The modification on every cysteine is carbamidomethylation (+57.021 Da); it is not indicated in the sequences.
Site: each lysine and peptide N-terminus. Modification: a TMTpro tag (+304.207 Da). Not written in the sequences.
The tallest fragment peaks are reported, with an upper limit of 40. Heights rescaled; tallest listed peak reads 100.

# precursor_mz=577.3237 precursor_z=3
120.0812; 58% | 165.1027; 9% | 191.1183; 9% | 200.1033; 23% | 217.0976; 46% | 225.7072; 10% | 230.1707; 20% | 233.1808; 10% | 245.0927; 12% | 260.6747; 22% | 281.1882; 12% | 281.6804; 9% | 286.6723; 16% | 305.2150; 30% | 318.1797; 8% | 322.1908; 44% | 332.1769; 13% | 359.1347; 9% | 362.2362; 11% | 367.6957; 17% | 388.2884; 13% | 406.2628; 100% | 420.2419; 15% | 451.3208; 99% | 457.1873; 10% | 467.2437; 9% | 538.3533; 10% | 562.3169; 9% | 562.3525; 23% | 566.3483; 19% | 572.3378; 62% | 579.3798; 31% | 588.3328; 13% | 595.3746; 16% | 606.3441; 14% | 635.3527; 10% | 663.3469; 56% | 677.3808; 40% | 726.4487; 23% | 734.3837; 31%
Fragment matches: 451.3208 y1; 538.3533 y2; 595.3746 y3; 420.2419 b1; 606.3441 b3; 677.3808 b4; 260.6747 y2-H2O^2; 588.3328 b3-H2O; 305.2150 tag ion
Best match: DVSALESEGSK (confidence 0.99)
Formula: C61[13C]14H126N14[15N]4O27; Backbone bonds with an ion: 6 of 10; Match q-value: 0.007; Protein match: C-Jun-amino-terminal kinase-interacting protein 4 (Spag9, A0A0G2K6E8); Residues: 719-729; Precursor neutral mass: 1728.949 Da; Order not shown by the fragments: V2-S3, L5-E8

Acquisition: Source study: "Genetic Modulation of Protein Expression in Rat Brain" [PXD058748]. The material is from Rattus norvegicus. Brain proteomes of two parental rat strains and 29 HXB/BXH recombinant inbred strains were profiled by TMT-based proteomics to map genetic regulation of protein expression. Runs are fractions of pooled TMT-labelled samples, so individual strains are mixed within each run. Proteolysis: trypsin. Which instrument and fragmentation? Orbitrap Fusion and HCD.